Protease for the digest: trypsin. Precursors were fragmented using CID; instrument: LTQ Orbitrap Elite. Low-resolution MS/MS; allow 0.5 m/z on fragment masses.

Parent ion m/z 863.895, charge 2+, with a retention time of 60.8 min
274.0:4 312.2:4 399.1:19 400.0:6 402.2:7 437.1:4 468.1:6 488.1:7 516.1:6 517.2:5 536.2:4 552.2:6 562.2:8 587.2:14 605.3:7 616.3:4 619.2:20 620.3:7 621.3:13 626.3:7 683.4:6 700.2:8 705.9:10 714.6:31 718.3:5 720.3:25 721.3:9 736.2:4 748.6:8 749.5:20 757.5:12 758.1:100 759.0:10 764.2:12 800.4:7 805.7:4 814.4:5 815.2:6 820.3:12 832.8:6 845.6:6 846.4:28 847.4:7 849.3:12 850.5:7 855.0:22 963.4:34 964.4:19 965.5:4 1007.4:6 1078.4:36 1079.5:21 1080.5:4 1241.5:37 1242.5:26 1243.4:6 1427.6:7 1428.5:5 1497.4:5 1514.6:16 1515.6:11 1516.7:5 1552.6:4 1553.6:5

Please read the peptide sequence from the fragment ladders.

Precursor m/z = 863.895, charge = 2+, neutral mass = 1725.775 Da.

y ions read from the C-terminal end; the starting point is water plus a proton (19.018):
y2 312.2: +293.2 = possibly H + R (order not shown)
y3 399.1: +86.9 = S
y4 562.2: +163.1 = Y
y5 619.2: +57.0 = G
y6 720.3: +101.1 = T
y7 849.3: +129.0 = E
y8 963.4: +114.1 = N
y9 1078.4: +115.0 = D
y10 1241.5: +163.1 = Y
y11 1427.6: +186.1 = W
y12 1514.6: +87.0 = S
Step from the last y ion to MH+: 212.2 = possibly D + P, or L/I + V (order not shown)

b series (read from the N-terminus; start 1.007, a proton):
b? 764.2: +763.2 = an open gap
b? 1007.4: +243.2 = possibly D + K/Q, or E + N, or G + W, or R + S (order not shown)
b? 1552.6: +545.2 = an open gap
Delta (MH+ - H2O - last b): 156.2 = R

Across the two ladders, b 1552.6 to the complement of y 312.2: 137.0 = H

These steps get as far as <212.2>SWYDNETGYSHR, leaving the gaps open.

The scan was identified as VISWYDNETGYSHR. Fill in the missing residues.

- VI: calculated 212.152, observed 212.2
The peptide's calculated mass is 1725.775 Da.

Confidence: confident, 99%
Marked peaks: 312.2 [y(2)]; 399.1 [y(3)]; 400.0 [y(3) M+1]; 468.1 [b(4)-18]; 562.2 [y(4)]; 619.2 [y(5)]; 620.3 [y(5) M+1]; 621.3 [a(5) or y(10)^2]; 714.6 [y(11)^2]; 720.3 [y(6)]; 721.3 [y(6) M+1]; 736.2 [a(6)]; 758.1 [y(12)^2]; 764.2 [b(6)]; 814.4 [y(13)^2]; 849.3 [y(7)]; 855.0 [p-18^2]; 963.4 [y(8)]; 964.4 [y(8) M+1]; 1007.4 [b(8)]; 1078.4 [y(9)]; 1079.5 [y(9) M+1]; 1241.5 [y(10)]; 1242.5 [y(10) M+1]; 1427.6 [y(11)]; 1428.5 [y(11) M+1]; 1514.6 [y(12)]; 1515.6 [y(12) M+1]; 1552.6 [b(13)]; 1553.6 [b(13) M+1]